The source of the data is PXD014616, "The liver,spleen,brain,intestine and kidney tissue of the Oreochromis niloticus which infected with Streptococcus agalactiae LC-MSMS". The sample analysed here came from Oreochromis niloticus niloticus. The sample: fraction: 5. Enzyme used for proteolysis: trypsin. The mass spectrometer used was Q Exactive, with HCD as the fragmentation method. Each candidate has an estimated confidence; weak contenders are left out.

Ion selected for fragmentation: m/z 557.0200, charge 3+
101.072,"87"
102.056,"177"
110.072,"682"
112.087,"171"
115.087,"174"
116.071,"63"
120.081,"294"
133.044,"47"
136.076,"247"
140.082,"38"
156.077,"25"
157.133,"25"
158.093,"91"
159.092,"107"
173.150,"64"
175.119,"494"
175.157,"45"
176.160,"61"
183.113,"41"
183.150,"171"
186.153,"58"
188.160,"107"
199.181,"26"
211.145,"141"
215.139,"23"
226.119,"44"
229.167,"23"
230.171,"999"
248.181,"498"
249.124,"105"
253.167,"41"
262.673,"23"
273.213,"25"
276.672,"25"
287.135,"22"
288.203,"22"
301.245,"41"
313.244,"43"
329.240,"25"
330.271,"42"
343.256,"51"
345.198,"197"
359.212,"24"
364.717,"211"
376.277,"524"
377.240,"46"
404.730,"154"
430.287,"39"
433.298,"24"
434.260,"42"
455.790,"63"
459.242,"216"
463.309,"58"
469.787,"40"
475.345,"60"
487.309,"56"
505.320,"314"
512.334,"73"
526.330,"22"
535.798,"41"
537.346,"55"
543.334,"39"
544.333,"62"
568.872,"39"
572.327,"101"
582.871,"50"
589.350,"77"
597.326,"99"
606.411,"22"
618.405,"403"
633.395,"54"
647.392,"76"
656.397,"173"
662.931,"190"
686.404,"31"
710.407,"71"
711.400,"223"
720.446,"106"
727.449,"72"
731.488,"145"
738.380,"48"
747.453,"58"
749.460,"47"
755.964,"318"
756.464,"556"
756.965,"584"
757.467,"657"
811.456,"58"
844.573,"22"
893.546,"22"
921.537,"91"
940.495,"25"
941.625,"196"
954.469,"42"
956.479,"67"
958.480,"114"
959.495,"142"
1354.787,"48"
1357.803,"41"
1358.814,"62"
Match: [TMT6plex]-DNLRPLIIEK[TMT6plex], 99%
Modifications: a TMT 6/10/11-plex tag on the N-terminus and a TMT 6/10/11-plex tag on K10; Molecular formula: C70[13C]8H135N17[15N]2O20; Theoretical neutral mass: 1668.0340 Da; Precursor mass error: +2.5 ppm; Explained intensity: 36%; Protein match: Coatomer subunit beta (COPB1, I3JFS7); Residues: 432-441; Organism: Oreochromis niloticus; Neutral mass: 1668.038 Da; Peptide ends: one end was not made by the enzyme; Stretches of unproven order: none
What each peak is: 102.056 [imm(E)], 112.087 [imm(R-17)], 230.171 [cleaved tag], 253.167 [y2^2+], 345.198 [b1], 364.717 [b4^2+], 376.277 [y1], 404.730 [b5-17^2+], 459.242 [b2], 469.787 [b6^2+], 487.309 [y2-18], 505.320 [y2], 526.330 [b7^2+], 544.333 [a3], 572.327 [b3], 582.871 [b8^2+], 618.405 [y3], 647.392 [b9^2+], 662.931 [y9^2+], 711.400 [b4-17], 731.488 [y4], 844.573 [y5], 921.537 [b6-17], 941.625 [y6]